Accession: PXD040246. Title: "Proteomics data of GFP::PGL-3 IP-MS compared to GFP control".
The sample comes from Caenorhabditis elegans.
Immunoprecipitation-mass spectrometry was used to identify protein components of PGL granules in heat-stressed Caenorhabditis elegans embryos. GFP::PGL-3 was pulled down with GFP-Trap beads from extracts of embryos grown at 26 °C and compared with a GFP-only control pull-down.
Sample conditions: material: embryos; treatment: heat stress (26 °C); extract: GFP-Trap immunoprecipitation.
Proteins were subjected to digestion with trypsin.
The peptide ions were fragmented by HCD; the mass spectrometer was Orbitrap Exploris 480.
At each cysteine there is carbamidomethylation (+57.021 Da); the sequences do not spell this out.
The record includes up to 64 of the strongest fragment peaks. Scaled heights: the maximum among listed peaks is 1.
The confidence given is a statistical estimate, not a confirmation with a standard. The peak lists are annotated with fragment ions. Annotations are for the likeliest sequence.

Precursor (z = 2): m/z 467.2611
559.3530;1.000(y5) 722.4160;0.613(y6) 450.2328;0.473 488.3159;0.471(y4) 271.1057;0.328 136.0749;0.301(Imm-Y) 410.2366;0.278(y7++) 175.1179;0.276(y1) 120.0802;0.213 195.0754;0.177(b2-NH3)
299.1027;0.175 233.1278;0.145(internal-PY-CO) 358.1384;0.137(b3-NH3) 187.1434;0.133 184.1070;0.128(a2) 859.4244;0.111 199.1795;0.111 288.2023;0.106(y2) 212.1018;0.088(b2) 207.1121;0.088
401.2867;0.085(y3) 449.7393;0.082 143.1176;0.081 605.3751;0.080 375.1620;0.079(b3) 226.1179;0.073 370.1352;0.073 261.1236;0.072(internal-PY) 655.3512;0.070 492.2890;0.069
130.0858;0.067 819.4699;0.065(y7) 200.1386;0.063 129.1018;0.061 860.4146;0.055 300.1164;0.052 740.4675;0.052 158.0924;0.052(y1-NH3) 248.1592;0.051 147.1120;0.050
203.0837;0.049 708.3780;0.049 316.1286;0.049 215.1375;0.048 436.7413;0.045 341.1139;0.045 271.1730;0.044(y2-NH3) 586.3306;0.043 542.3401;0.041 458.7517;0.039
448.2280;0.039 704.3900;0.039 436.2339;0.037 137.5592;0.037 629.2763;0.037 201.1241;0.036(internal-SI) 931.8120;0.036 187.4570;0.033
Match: NPYASILR - 0.99
Mods: none
Monoisotopic mass: 932.5080 Da
Intensity explained: 56%
Bonds covered: 7 of 7
Taxon: Caenorhabditis elegans
Observed mass: 932.508 Da